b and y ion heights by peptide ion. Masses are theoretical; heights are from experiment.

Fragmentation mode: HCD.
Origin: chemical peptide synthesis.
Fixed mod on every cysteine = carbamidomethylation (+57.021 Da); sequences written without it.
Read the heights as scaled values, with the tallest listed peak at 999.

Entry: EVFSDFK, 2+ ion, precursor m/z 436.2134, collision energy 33
147.113;432 = y1
229.118;51 = b2
294.181;999 = y2
322.158;53 = y5²⁺
409.208;203 = y3
496.240;720 = y4
643.309;485 = y5
742.377;25 = y6

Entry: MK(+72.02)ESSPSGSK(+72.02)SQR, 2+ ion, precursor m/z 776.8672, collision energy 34
175.119;271 = y1
303.178;62 = y2
332.164;454 = b2
390.210;70 = y3
461.206;254 = b3
821.411;59 = y7
918.464;999 = y8
1005.496;287 = y9
1092.528;587 = y10
1221.571;820 = y11
1421.687;63 = y12

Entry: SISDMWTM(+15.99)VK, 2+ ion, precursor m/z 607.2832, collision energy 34
147.113;400 = y1
201.123;618 = b2
246.181;104 = y2
288.155;123 = b3
393.217;203 = y3
403.182;94 = b4
494.264;362 = y4
680.344;380 = y5
811.384;169 = y6
926.411;146 = y7
1013.443;999 = y8

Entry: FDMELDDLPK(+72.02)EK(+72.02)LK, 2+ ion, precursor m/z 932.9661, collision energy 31
147.113;103 = y1
260.197;63 = y2
263.103;396 = b2
394.143;203 = b3
460.313;238 = y3
523.186;169 = b4
589.356;134 = y4
636.270;34 = b5
703.313;193 = b11²⁺
736.398;9 = y11²⁺
751.297;2 = b6
789.472;73 = y5
803.371;20 = b12²⁺
866.324;23 = b7
886.524;999 = y6
979.408;27 = b8
999.608;190 = y7
1076.460;9 = b9
1114.635;146 = y8
1229.662;277 = y9
1342.746;219 = y10
1405.619;20 = b11
1471.789;92 = y11
1602.829;5 = y12

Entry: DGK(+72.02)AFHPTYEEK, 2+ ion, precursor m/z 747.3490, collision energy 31
147.113;487 = y1
173.056;127 = b2
276.155;310 = y2
373.172;832 = b3
405.198;114 = y3
413.198;29 = b7²⁺
444.209;362 = b4
452.214;49 = y7²⁺
463.722;13 = b8²⁺
545.254;86 = b9²⁺
568.261;146 = y4
591.277;171 = b5
661.325;155 = y10²⁺
669.309;189 = y5
689.836;398 = y11²⁺
728.336;353 = b6
766.362;999 = y6
903.421;168 = y7
1050.489;118 = y8
1089.500;47 = b9
1121.526;117 = y9
1218.543;116 = b10
1347.585;48 = b11

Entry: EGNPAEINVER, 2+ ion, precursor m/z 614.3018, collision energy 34
175.119;131 = y1
187.071;83 = b2
301.114;109 = b3
304.162;75 = y2
398.167;11 = b4
403.230;63 = y3
464.248;432 = y8²⁺
469.204;15 = b5
517.273;346 = y4
521.270;7 = y9²⁺
598.247;15 = b6
630.357;458 = y5
759.400;650 = y6
830.437;459 = y7
927.489;999 = y8
1041.532;26 = y9
1098.554;15 = y10

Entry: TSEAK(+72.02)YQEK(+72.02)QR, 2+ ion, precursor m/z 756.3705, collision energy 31
175.119;999 = y1
189.087;273 = b2
303.178;280 = y2
389.167;175 = b4
503.294;52 = y3
589.283;126 = b5
632.336;342 = y4
669.315;38 = b10²⁺
705.847;31 = y10²⁺
752.346;51 = b6
760.395;699 = y5
923.458;805 = y6
1009.447;19 = b8
1123.574;306 = y7
1194.611;389 = y8
1323.654;62 = y9
1337.622;31 = b10

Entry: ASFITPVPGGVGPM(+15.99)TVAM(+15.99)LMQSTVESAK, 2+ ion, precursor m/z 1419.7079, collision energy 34
147.113;358 = y1
305.182;291 = y3
306.145;278 = b3
419.229;415 = b4
434.225;271 = y4
520.277;504 = b5
721.373;256 = y7
849.431;241 = y8
980.472;306 = y9
1062.013;999 = y21²⁺
1093.556;269 = y10
1240.591;313 = y11
1812.854;288 = y17

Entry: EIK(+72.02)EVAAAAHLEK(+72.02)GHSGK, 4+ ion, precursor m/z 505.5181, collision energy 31
147.113;266 = y1
204.134;106 = y2
214.616;10 = y4²⁺
243.134;76 = b2
286.650;25 = b4²⁺
291.166;297 = y3
336.184;27 = b5²⁺
343.185;62 = y6²⁺
355.521;57 = y9³⁺
379.200;76 = y10³⁺
402.879;74 = y11³⁺
407.221;95 = b7²⁺
426.558;204 = y12³⁺
443.250;159 = b3
450.237;331 = y13³⁺
464.248;177 = y8²⁺
483.260;175 = y14³⁺
485.247;170 = y5
526.274;11 = y15³⁺
532.778;363 = y9²⁺
546.788;12 = b10²⁺
568.296;454 = y10²⁺
572.293;114 = b4
592.979;381 = y16³⁺
603.330;41 = b11²⁺
603.815;405 = y11²⁺
605.979;115 = b16³⁺
639.333;999 = y12²⁺
667.851;8 = b12²⁺
671.361;162 = b5
674.852;859 = y13²⁺
685.363;187 = y6
724.386;520 = y14²⁺
742.398;22 = b6
788.908;66 = y15²⁺
796.420;9 = b14²⁺
813.435;48 = b7
814.405;168 = y7
864.949;13 = b15²⁺
927.489;247 = y8
1064.548;74 = y9
1135.585;21 = y10